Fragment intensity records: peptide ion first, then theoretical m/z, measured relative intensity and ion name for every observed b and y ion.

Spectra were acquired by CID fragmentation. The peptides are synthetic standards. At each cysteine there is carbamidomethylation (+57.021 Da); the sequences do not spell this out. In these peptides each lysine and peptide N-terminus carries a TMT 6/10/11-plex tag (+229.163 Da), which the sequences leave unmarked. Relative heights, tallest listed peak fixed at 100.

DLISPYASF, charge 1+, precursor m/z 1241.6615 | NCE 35
345.197 5 = b1
458.281 28 = b2
571.365 78 = b3
584.271 7 = y5
658.397 100 = b4
671.304 6 = y6
755.450 4 = b5
897.472 3 = y8
918.513 60 = b6
989.551 88 = b7
1076.583 66 = b8

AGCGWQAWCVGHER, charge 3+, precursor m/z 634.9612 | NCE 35
221.114 2 = y3^2+
249.625 3 = y4^2+
299.159 4 = y5^2+
301.207 5 = b1
304.162 11 = y2
358.229 11 = b2
379.174 8 = y6^2+
441.220 18 = y3
472.214 29 = y7^2+
498.242 76 = y4
507.732 21 = y8^2+
518.259 23 = b3
571.762 11 = y9^2+
575.281 80 = b4
597.310 62 = y5
664.801 2 = y10^2+
693.312 2 = y11^2+
757.341 100 = y6
761.360 47 = b5
773.327 11 = y12^2+
800.361 19 = b12^2+
801.838 10 = y13^2+
864.882 22 = b13^2+
889.419 33 = b6
943.420 68 = y7
960.456 71 = b7
1014.457 51 = y8
1142.516 6 = y9
1146.535 10 = b8
1306.566 3 = b9
1405.634 1 = b10
1462.656 1 = b11

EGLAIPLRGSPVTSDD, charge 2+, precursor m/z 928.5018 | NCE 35
359.213 7 = b1
416.234 8 = b2
437.151 1 = y4
529.318 22 = b3
540.342 4 = b8^2+
572.286 5 = y11^2+
600.355 39 = b4
612.369 5 = b10^2+
633.273 4 = y6
660.896 2 = b11^2+
710.430 11 = b12^2+
713.440 34 = b5
720.305 3 = y7
749.399 1 = y15^2+
760.954 15 = b13^2+
777.326 7 = y8
804.470 8 = b14^2+
810.492 3 = b6
861.983 100 = b15^2+
1046.511 1 = y10
1079.677 3 = b8
1136.699 1 = b9
1143.564 33 = y11
1223.731 5 = b10
1256.648 7 = y12
1327.685 10 = y13
1419.852 2 = b12
1440.769 4 = y14
1497.791 7 = y15

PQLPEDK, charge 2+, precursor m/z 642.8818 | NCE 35
359.203 2 = y4^2+
376.276 68 = y1
455.282 47 = b2
491.303 14 = y2
568.366 62 = b3
620.345 8 = y3
665.418 1 = b4
717.398 100 = y4
794.461 12 = b5
830.482 16 = y5
909.488 68 = b6
958.541 3 = y6